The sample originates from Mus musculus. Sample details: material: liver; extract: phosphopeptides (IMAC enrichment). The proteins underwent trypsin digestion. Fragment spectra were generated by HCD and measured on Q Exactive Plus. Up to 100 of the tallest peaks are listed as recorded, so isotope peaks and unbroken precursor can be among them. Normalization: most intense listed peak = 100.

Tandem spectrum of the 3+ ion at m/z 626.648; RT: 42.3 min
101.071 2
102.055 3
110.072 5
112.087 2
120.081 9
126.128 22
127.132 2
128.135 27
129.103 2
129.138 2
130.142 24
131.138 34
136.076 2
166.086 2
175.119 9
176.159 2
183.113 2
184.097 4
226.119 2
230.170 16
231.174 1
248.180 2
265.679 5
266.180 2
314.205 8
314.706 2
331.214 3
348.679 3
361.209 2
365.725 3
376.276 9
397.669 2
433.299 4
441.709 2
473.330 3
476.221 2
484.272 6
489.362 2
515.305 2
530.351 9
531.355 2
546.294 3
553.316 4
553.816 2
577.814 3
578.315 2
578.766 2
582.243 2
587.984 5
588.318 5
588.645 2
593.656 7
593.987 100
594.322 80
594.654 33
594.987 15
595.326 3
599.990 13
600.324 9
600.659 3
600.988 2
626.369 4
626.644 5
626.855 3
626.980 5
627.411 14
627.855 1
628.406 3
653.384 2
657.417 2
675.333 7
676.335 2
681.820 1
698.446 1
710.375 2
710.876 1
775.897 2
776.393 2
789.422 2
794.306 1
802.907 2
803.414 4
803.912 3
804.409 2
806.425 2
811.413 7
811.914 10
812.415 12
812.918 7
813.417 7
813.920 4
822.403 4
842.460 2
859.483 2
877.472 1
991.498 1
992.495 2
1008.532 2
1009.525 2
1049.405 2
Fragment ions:
- imm Q, 101.07
- imm E, 102.06
- imm R-NH3, 112.09
- imm F, 120.08
- tag reporter, 126.13
- tag reporter, 127.13
- tag reporter, 128.14
- tag reporter, 129.14
- tag reporter, 130.14
- tag reporter, 131.14
- y1, 175.12
- whole tag, 230.17
- whole tag M+1, 231.17
- y3 2+, 331.21
- b1, 361.21
- y4-H3PO4 2+, 365.73
- b3, 546.29
- y7-H3PO4 2+, 553.32
- y7-H3PO4 2+ M+1, 553.82
- parent-H3PO4 3+, 593.99
- parent-H3PO4 3+ M+1, 594.32
- parent-H3PO4 3+ M+2, 594.65
- parent-H3PO4 3+ M+3, 594.99
- parent 3+, 626.64
- parent 3+ M+1, 626.98
- b4, 675.33
- b4 M+1, 676.34
- y10-H3PO4 2+, 710.38
- y10-H3PO4 2+ M+1, 710.88
- b10-H3PO4 2+, 803.41
- b10-H3PO4 2+ M+1, 803.91
- b10-H3PO4 2+ M+2, 804.41
- b5, 822.40
- y5-H3PO4, 859.48
Interpretation: [+229.1629]-MGQEFVES[+79.9663]K[+229.1629]ER
Match confidence: confident, 99%
Calculated mass: 1876.9160 Da
Intensity explained: 64%
Bond coverage: 6 of 10
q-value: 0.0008
Protein's organism: Mus musculus
Order not shown by the fragments: G2-Q3, V6-S8, K9-E10